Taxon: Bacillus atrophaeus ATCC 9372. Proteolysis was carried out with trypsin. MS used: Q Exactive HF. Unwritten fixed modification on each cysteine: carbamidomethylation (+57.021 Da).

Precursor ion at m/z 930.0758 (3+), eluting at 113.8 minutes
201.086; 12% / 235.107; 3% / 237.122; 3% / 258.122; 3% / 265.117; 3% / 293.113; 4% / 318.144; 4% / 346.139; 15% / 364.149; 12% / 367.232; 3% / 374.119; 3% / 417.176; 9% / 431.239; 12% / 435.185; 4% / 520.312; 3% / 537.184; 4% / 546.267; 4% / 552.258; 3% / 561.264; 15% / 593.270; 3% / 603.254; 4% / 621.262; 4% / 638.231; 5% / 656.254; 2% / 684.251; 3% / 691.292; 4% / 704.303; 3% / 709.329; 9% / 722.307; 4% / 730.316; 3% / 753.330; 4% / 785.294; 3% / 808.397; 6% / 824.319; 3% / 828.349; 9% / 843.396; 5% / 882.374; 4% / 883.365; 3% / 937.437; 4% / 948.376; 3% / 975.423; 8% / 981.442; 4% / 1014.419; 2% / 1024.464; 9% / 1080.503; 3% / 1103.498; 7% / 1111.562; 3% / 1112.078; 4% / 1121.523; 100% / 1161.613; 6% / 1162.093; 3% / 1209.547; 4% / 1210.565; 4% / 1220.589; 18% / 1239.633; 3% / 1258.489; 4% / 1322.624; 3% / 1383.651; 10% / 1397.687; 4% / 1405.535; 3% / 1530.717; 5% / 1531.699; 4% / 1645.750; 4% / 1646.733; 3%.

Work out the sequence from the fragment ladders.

Precursor neutral mass is 2787.206 Da (m/z 930.0758, charge state 3+).

y-ion ladder, read starting at the C-terminus, from H2O plus a proton (19.018):
y 431.239: +412.221 = residues not identified by this step
y 546.267: +115.028 = D
y 709.329: +163.062 = Y
y 808.397: +99.068 = V
y 937.437: +129.040 = E
y 1024.464: +87.027 = S
y 1121.523: +97.059 = P
y 1220.589: +99.066 = V
y 1383.651: +163.062 = Y
y 1530.717: +147.066 = F
y 1645.750: +115.033 = D
Step from the last y ion to MH+: 1142.46 = residues not identified by this step

Reading from the N-terminal end, the b series starts at a proton (1.007):
b2 201.086: +200.079 = a gap consistent with A + E
b3 364.149: +163.063 = Y
b4 435.185: +71.036 = A
b5 621.262: +186.077 = W
b6 722.307: +101.045 = T
b8 1014.419: +292.112 = a gap consistent with E + Y
b10 1258.489: +244.070 = a gap consistent with D + E, or M(+15.99) + P

Between the cleavages of b 1014.419 and y 1645.750, by the precursor mass: 129.05 = E

Combined: <gap 200.079>YAWT<gap 292.112>EDFYVPSEVYD<gap 412.221>. These steps give only the mass of each gap.

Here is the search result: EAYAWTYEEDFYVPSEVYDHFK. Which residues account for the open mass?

Gap 200.079 -> EA (200.080)
Gap 292.112 -> YE (292.106)
Gap 412.221 -> HFK (412.222)
Total: 2787.202 Da calculated, 2787.206 Da from the precursor.

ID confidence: 0.99
Matched peaks:
| m/z | ion |
|---|---|
| 1121.52 | y(9)+ |
| 1220.59 | y(10)+ |
| 561.26 | y(9)++ |
| 346.14 | b(3)-H2O+ |
| 201.09 | b(2)+ |
| 431.24 | y(3)+ |
| 364.15 | b(3)+ |
| 1383.65 | y(11)+ |
| 1024.46 | y(8)+ |
| 709.33 | y(5)+ |
| 417.18 | b(4)-H2O+ |
| 1103.50 | y(9)-H2O+ |
| 808.40 | y(6)+ |
| 1530.72 | y(12)+ |
| 435.19 | b(4)+ |
| 1258.49 | b(10)+ |
| 537.18 | int(YEED) |
| 293.11 | int(YE) |
| 937.44 | y(7)+ |
| 603.25 | b(5)-H2O+ |
| 621.26 | b(5)+ |
| 1645.75 | y(13)+ |
| 722.31 | b(6)+ |
| 691.29 | int(PSEVYD) |
| 546.27 | y(4)+ |
| 265.12 | int(TY) |
| 374.12 | int(EED) |
| 258.12 | int(AW) |
| 235.11 | int(AY) |
| 593.27 | a(5)+ |
| 237.12 | int(TY-CO) |
| 704.30 | b(6)-H2O+ |
| 552.26 | y(9)-H2O++ |
| 1014.42 | b(8)+ |